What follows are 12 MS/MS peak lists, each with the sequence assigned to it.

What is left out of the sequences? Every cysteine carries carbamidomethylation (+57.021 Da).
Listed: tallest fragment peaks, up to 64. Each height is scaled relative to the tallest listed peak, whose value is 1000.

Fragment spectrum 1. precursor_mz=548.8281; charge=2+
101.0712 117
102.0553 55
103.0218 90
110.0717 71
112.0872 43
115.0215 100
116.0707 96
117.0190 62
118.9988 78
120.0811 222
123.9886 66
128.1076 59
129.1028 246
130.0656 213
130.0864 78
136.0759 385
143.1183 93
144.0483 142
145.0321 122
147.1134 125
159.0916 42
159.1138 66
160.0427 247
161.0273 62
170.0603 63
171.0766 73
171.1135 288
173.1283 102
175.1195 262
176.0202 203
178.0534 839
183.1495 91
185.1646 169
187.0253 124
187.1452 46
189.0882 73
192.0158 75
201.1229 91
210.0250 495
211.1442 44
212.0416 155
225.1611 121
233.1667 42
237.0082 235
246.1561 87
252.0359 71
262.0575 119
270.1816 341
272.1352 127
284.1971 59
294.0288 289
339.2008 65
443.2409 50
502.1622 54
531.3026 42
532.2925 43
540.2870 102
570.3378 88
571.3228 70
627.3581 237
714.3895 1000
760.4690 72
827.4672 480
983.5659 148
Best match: IGVISGPNLAR [very strong]
Mods: none
Calculated mass: 1095.6400 Da
Order not fixed by the main ion series: P7-L9
Annotated peaks: 112.0872 [imm R-NH3]; 143.1183 [a2]; 171.1135 [b2]; 175.1195 [y1]; 246.1561 [y2]; 270.1816 [b3]; 570.3378 [y5]; 627.3581 [y6]; 714.3895 [y7]; 827.4672 [y8]; 983.5659 [y10]

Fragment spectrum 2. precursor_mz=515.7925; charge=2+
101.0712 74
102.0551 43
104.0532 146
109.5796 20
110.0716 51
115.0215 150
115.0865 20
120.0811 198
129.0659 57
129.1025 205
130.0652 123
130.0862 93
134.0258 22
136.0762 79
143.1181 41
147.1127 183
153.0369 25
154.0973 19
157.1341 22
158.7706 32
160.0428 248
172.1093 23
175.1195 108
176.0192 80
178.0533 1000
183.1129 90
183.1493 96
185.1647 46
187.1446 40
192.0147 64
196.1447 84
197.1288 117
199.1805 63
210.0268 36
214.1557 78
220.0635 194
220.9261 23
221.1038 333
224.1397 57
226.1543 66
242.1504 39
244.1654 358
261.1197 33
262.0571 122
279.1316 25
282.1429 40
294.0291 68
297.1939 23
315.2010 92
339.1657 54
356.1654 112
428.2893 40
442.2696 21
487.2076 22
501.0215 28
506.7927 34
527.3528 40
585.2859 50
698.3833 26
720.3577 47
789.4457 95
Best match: QLMMVIAPK [very strong]
Mods: none
Calculated mass: 1029.5715 Da
Order not fixed by the main ion series: Q1-L2
Annotated peaks: 101.0712 [a1]; 104.0532 [imm M]; 129.1025 [y1-H2O]; 130.0862 [y1-NH3]; 147.1127 [y1]; 214.1557 [a2]; 224.1397 [b2-H2O]; 226.1543 [y2-H2O]; 242.1504 [b2]; 244.1654 [y2]; 297.1939 [y3-H2O]; 315.2010 [y3]; 356.1654 [b3-NH3]; 428.2893 [y4]; 487.2076 [b4-NH3]; 506.7927 [prec-H2O++]; 527.3528 [y5]; 585.2859 [b5-H2O]; 698.3833 [b6-H2O]; 789.4457 [y7]

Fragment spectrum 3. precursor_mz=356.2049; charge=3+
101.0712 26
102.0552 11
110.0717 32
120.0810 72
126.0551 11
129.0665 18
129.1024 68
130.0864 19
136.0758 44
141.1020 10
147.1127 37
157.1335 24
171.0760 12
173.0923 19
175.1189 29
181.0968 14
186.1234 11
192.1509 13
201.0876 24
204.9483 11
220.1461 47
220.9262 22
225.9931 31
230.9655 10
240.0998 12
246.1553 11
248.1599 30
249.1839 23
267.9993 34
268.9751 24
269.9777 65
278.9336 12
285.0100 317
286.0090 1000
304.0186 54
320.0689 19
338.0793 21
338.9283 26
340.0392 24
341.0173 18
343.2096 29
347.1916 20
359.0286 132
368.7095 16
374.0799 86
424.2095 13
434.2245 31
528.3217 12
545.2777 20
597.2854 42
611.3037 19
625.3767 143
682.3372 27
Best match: LAEQPGKPAR [strong]
Mods: none
Calculated mass: 1065.5931 Da
Order not fixed by the main ion series: L1-Q4, G6-K7
Annotated peaks: 101.0712 [imm Q]; 102.0552 [imm E]; 157.1335 [a2]; 175.1189 [y1]; 246.1553 [y2]; 343.2096 [y3]; 368.7095 [y7-NH3++]; 528.3217 [y5]; 625.3767 [y6]

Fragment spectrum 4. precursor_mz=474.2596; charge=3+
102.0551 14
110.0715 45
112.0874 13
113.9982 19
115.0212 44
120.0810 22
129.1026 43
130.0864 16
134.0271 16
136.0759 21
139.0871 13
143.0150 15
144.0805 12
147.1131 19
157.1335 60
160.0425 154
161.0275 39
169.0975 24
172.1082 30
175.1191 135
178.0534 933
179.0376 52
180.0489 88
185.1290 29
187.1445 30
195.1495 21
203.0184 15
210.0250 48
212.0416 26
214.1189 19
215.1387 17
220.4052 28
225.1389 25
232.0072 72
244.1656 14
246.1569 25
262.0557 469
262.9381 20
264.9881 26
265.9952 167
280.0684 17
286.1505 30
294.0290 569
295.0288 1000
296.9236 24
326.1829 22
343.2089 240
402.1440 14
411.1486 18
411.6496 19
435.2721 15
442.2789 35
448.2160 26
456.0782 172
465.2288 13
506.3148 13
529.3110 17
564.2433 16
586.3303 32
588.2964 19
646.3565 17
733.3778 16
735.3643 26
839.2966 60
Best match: AIIHAGTGNGSVPAR [strong]
Mods: none
Calculated mass: 1419.7583 Da
Order not fixed by the main ion series: A1-I2, I3-H4, G6-N9
Annotated peaks: 110.0715 [imm H]; 112.0874 [imm R-NH3]; 157.1335 [a2]; 172.1082 [y3++]; 175.1191 [y1]; 185.1290 [b2]; 246.1569 [y2]; 326.1829 [y3-NH3]; 343.2089 [y3]; 435.2721 [b4]; 442.2789 [y4]; 506.3148 [b5]; 529.3110 [y5]; 586.3303 [y6]

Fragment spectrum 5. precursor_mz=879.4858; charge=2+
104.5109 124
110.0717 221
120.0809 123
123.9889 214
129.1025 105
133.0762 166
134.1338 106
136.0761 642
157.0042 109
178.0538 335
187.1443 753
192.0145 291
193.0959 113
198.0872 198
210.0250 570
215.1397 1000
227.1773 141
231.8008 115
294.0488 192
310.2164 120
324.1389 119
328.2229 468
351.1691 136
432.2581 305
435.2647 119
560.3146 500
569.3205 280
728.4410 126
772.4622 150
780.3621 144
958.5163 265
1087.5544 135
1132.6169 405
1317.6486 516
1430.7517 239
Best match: TILLTEEGELVSLANR [strong]
Mods: none
Calculated mass: 1756.9571 Da
Order not fixed by the main ion series: T1-I2, T5-E6, G8-E9, L10-V11, S12-R16
Annotated peaks: 187.1443 [a2]; 215.1397 [b2]; 310.2164 [b3-H2O]; 328.2229 [b3]; 560.3146 [y5]; 772.4622 [y7]; 958.5163 [y9]; 1087.5544 [y10]; 1317.6486 [y12]; 1430.7517 [y13]

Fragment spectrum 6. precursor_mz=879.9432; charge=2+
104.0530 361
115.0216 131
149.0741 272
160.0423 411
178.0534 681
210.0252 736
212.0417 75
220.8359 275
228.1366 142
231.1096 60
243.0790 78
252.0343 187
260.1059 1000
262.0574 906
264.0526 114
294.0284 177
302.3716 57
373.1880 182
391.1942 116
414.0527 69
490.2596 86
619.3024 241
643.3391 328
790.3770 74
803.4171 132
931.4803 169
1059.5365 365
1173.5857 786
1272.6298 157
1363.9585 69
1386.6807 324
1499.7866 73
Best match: MQLNVNGAQAIEVSER [very strong]
Mods: none
Calculated mass: 1757.8730 Da
Order not fixed by the main ion series: M1-Q2, G7-A8, A10-I11, S14-R16
Annotated peaks: 104.0530 [imm M]; 243.0790 [b2-NH3]; 260.1059 [b2]; 373.1880 [b3]; 391.1942 [y3]; 490.2596 [y4]; 619.3024 [y5]; 803.4171 [y7]; 931.4803 [y8]; 1059.5365 [y10]; 1173.5857 [y11]; 1272.6298 [y12]; 1386.6807 [y13]; 1499.7866 [y14]

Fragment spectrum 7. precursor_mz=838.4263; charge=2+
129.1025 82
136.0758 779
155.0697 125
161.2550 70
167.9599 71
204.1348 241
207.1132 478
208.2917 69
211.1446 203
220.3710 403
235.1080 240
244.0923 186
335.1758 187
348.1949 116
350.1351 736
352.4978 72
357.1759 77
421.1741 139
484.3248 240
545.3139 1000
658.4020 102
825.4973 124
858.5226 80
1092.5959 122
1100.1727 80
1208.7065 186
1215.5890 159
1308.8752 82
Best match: AYDAYSFSLLPLMGK [very strong]
Mods: none
Calculated mass: 1674.8327 Da
Order not fixed by the main ion series: A1-Y2, Y5-F7, S8-L9, P11-L12, G14-K15
Annotated peaks: 129.1025 [y1-H2O]; 136.0758 [imm Y]; 204.1348 [y2]; 207.1132 [a2]; 211.1446 [int. LP]; 235.1080 [b2]; 335.1758 [y3]; 348.1949 [int. FSL]; 350.1351 [b3]; 421.1741 [b4]; 545.3139 [y5]; 658.4020 [y6]; 858.5226 [y8]

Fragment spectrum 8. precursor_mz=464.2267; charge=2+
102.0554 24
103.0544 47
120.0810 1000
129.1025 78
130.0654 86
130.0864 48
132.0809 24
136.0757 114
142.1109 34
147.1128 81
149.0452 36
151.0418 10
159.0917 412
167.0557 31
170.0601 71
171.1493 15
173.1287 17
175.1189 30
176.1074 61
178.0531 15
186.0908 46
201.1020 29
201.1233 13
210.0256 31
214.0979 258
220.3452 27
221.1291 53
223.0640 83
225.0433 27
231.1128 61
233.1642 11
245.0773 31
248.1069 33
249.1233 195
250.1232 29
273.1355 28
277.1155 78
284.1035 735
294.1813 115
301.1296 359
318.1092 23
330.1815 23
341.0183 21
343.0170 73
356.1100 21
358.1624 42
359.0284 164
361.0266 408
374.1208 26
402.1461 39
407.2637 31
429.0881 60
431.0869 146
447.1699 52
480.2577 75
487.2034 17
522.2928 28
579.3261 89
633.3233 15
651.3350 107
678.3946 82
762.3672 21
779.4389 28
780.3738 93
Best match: FEEDLFK [very strong]
Mods: none
Calculated mass: 926.4385 Da
Order not fixed by the main ion series: none
Annotated peaks: 102.0554 [imm E]; 120.0810 [imm F]; 129.1025 [y1-H2O]; 130.0864 [y1-NH3]; 147.1128 [y1]; 249.1233 [a2]; 277.1155 [b2]; 294.1813 [y2]; 356.1100 [int. EED-H2O]; 358.1624 [int. EDL]; 374.1208 [int. EED]; 407.2637 [y3]; 487.2034 [int. EEDL]; 522.2928 [y4]; 633.3233 [y5-H2O]; 651.3350 [y5]; 762.3672 [y6-H2O]; 780.3738 [y6]

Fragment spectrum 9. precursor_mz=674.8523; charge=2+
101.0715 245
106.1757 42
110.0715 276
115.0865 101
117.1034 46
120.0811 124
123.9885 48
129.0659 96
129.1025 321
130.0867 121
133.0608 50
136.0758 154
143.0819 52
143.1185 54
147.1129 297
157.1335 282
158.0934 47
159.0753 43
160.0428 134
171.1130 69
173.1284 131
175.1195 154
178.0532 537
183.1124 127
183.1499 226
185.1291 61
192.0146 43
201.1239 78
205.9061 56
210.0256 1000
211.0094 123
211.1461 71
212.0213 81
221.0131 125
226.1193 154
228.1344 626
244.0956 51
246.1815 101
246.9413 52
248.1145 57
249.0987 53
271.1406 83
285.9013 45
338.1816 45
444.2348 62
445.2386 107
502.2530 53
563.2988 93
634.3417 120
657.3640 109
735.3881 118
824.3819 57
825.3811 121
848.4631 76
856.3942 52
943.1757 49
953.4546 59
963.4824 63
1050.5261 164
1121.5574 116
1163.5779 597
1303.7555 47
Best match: GAVASDLTASELSK [very strong]
Mods: none
Calculated mass: 1347.6882 Da
Order not fixed by the main ion series: G1-A2, S10-S13
Annotated peaks: 101.0715 [a2]; 129.0659 [b2]; 129.1025 [y1-H2O]; 130.0867 [y1-NH3]; 147.1129 [y1]; 228.1344 [b3]; 563.2988 [y5]; 634.3417 [y6]; 735.3881 [y7]; 848.4631 [y8]; 963.4824 [y9]; 1050.5261 [y10]; 1121.5574 [y11]

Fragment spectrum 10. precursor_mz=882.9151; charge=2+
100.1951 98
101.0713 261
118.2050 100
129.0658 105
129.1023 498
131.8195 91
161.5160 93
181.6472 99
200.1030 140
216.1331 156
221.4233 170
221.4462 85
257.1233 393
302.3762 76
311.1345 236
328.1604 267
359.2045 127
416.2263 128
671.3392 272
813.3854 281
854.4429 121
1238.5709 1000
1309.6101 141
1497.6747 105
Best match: GAQAQAPEQAPQNDSPR [strong]
Mods: none
Calculated mass: 1763.8187 Da
Order not fixed by the main ion series: G1-A2, P7-A10, P11-D14, S15-R17
Annotated peaks: 101.0713 [a2]; 129.0658 [b2]; 200.1030 [int. AQ]; 257.1233 [b3]; 311.1345 [b4-NH3]; 328.1604 [b4]; 359.2045 [y3]; 813.3854 [y7]; 1238.5709 [y11]; 1309.6101 [y12]

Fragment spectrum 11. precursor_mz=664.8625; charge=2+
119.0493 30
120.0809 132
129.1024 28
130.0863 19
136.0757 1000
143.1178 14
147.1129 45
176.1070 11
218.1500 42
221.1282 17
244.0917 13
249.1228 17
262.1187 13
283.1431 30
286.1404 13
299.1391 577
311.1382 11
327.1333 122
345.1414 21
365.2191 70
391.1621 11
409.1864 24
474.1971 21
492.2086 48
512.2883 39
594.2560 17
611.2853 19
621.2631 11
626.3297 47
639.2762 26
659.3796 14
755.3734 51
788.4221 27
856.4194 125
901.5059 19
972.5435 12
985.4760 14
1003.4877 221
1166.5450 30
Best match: GLDAALESLAVGGR [strong]
Mods: none
Calculated mass: 1327.7096 Da
Order not fixed by the main ion series: G1-D3, S8-R14
Annotated peaks: 143.1178 [a2]; 286.1404 [b3]; 659.3796 [y7]; 788.4221 [y8]; 901.5059 [y9]; 972.5435 [y10]

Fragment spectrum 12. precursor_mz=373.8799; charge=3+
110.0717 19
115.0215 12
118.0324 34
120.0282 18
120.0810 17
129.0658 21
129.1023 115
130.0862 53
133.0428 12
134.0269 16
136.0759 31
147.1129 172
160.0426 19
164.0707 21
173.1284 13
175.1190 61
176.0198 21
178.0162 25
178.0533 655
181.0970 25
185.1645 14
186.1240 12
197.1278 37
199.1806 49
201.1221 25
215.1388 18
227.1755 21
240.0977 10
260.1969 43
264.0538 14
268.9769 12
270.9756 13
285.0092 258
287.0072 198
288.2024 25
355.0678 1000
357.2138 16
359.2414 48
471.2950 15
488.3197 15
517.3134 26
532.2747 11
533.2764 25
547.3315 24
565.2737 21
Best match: IEHANPVAIR [strong]
Mods: none
Calculated mass: 1118.6196 Da
Order not fixed by the main ion series: I1-N5, P6-V7
Annotated peaks: 110.0717 [imm H]; 175.1190 [y1]; 215.1388 [a2]; 288.2024 [y2]; 359.2414 [y3]; 565.2737 [b5]

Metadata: Protein cleavage by trypsin. Instrument | Orbitrap Fusion. Fragment peaks have been charge-reduced to 1+ wherever their charge could be determined.